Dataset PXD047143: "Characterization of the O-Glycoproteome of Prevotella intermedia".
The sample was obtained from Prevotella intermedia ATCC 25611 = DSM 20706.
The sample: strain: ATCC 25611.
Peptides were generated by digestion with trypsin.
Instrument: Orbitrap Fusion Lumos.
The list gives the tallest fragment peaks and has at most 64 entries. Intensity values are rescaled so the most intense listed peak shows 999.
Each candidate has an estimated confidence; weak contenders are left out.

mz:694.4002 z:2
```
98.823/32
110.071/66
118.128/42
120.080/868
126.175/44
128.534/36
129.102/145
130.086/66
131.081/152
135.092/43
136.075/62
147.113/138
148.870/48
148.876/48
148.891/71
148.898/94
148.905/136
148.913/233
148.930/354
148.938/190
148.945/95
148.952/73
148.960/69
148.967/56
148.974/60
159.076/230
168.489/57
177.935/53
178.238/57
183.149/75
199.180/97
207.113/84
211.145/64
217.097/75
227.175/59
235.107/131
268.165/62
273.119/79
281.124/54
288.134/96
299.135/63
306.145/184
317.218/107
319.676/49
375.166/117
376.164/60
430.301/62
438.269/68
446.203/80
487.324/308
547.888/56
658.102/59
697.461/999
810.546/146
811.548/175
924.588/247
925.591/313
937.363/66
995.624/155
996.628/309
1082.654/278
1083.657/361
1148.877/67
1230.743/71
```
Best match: SAFSANLPIGLGIK (very strong)
Modified residues: none
Molecular formula: C64H106N16O18
Precursor mass error: -0.9 ppm
Backbone bonds with an ion: 10 of 13
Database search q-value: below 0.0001
Observed mass: 1386.786 Da
Residues whose order the peaks leave open: S1-A2, P8-I9, G12-I13
What each peak is:
697.461	y(7)
120.080	imm F
1083.657	y(11) isotope
487.324	y(5)
1082.654	y(11)
924.588	y(9)
159.076	b(2)
306.145	b(3)
995.624	y(10)
131.081	a(2)
810.546	y(8)
129.102	y(1)-H2O
147.113	y(1)
235.107	int. FS
375.166	b(4)-H2O
317.218	y(3)
288.134	b(3)-H2O
207.113	int. FS-CO
446.203	b(5)-H2O
273.119	int. SAN
217.097	int. FS-H2O
183.149	int. LP-CO
438.269	int. NLPI
130.086	y(1)-NH3
211.145	int. LP
268.165	int. PIG
430.301	y(4)